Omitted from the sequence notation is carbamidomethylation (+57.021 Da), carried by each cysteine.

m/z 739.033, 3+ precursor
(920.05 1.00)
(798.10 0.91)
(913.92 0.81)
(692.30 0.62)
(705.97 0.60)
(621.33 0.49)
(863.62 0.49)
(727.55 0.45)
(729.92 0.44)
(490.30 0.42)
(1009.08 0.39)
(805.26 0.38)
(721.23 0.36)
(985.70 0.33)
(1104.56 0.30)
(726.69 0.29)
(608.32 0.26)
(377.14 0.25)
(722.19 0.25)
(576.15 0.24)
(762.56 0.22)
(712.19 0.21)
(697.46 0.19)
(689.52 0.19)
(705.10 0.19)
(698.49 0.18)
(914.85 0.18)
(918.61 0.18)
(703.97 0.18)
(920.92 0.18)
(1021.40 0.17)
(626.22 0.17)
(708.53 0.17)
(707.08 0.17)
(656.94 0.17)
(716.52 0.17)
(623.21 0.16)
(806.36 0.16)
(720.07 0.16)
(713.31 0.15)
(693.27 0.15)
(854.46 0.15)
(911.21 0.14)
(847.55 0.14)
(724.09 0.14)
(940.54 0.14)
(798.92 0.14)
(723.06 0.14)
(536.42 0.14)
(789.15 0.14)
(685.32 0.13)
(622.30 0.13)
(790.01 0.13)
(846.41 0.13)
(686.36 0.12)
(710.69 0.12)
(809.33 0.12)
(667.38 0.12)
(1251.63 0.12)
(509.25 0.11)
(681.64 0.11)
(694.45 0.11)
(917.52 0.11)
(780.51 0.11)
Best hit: VVYFVNSGTEANELAMLMAR
ID confidence: very strong
Mods: none
Chemical formula: C97H155N25O30S2
Matched intensity: 45%
Backbone bonds with an ion: 10 of 19
Neutral mass: 2214.077 Da
Explained peaks:
(920.05 1.00) b17++
(798.10 0.91) b15++
(913.92 0.81) unassigned
(692.30 0.62) y6
(705.97 0.60) b13++
(621.33 0.49) y5
(863.62 0.49) b16++
(727.55 0.45) unassigned
(729.92 0.44) unassigned
(490.30 0.42) y4
(1009.08 0.39) y18++
(805.26 0.38) y7
(721.23 0.36) unassigned
(985.70 0.33) b18++
(1104.56 0.30) unassigned
(726.69 0.29) unassigned
(608.32 0.26) b5
(377.14 0.25) y3
(722.19 0.25) unassigned
(576.15 0.24) unassigned
(762.56 0.22) b14++
(712.19 0.21) unassigned
(697.46 0.19) unassigned
(689.52 0.19) unassigned
(705.10 0.19) unassigned
(698.49 0.18) unassigned
(914.85 0.18) unassigned
(918.61 0.18) unassigned
(703.97 0.18) y13++
(920.92 0.18) unassigned
(1021.40 0.17) unassigned
(626.22 0.17) unassigned
(708.53 0.17) unassigned
(707.08 0.17) unassigned
(656.94 0.17) unassigned
(716.52 0.17) unassigned
(623.21 0.16) unassigned
(806.36 0.16) y7 M+1
(720.07 0.16) unassigned
(713.31 0.15) unassigned
(693.27 0.15) y6 M+1
(854.46 0.15) unassigned
(911.21 0.14) unassigned
(847.55 0.14) unassigned
(724.09 0.14) unassigned
(940.54 0.14) unassigned
(798.92 0.14) unassigned
(723.06 0.14) unassigned
(536.42 0.14) unassigned
(789.15 0.14) unassigned
(685.32 0.13) unassigned
(622.30 0.13) y5 M+1
(790.01 0.13) unassigned
(846.41 0.13) unassigned
(686.36 0.12) unassigned
(710.69 0.12) unassigned
(809.33 0.12) b7
(667.38 0.12) unassigned
(1251.63 0.12) unassigned
(509.25 0.11) b4
(681.64 0.11) unassigned
(694.45 0.11) unassigned
(917.52 0.11) unassigned
(780.51 0.11) unassigned

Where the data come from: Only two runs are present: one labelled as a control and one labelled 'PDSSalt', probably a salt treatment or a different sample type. The proteins had been digested by trypsin. Fragmented by CID. Fragment masses are of low resolution, good to about 0.5 m/z.